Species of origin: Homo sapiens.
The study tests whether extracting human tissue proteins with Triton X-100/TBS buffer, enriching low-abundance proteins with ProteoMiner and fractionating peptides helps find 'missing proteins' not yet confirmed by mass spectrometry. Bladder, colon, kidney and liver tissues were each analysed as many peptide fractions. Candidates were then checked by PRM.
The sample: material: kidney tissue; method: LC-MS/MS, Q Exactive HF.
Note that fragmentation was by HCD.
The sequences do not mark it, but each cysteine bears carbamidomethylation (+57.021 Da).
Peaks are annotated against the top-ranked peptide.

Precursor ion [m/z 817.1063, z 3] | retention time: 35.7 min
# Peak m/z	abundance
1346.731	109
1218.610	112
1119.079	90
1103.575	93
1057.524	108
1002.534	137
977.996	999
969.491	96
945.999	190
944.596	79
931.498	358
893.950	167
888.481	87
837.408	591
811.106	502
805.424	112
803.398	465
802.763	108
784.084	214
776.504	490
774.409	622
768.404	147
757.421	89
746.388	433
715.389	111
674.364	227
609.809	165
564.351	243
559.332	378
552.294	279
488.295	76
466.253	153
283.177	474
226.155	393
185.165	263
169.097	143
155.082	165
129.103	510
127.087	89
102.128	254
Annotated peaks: internal GP-CO = 127.087 | y1-H2O = 129.103 | internal GP = 155.082 | internal PA = 169.097 | a2 = 185.165 | internal PK = 226.155 | internal GPK = 283.177 | y8++ = 466.253 | y4 = 488.295 | y10++ = 552.294 | y5 = 559.332 | y11++ = 609.809 | y6 = 674.364 | b15-H2O++ = 715.389 | y22+++ = 746.388 | b8 = 776.504 | y23+++ = 784.084 | y7 = 803.398 | precursor-H2O+++ = 811.106 | y16++ = 837.408 | b18++ = 888.481 | y17++ = 893.950 | y8 = 931.498 | b10 = 944.596 | b19++ = 945.999 | y19-NH3++ = 969.491 | y19++ = 977.996 | y9 = 1002.534 | y10 = 1103.575 | y22++ = 1119.079 | y11 = 1218.610 | b14 = 1346.731
Ranked matches:
* VLGPKPALPAGTEDTAKEDAANRK 99%
Mods: none
Molecular formula: C105H177N31O36
Monoisotopic mass: 2448.2973 Da
Intensity explained: 84%
Bonds covered: 14 of 23
Source protein: Gelsolin (GSN, P06396)
Taxon: Homo sapiens
Neutral mass: 2448.297 Da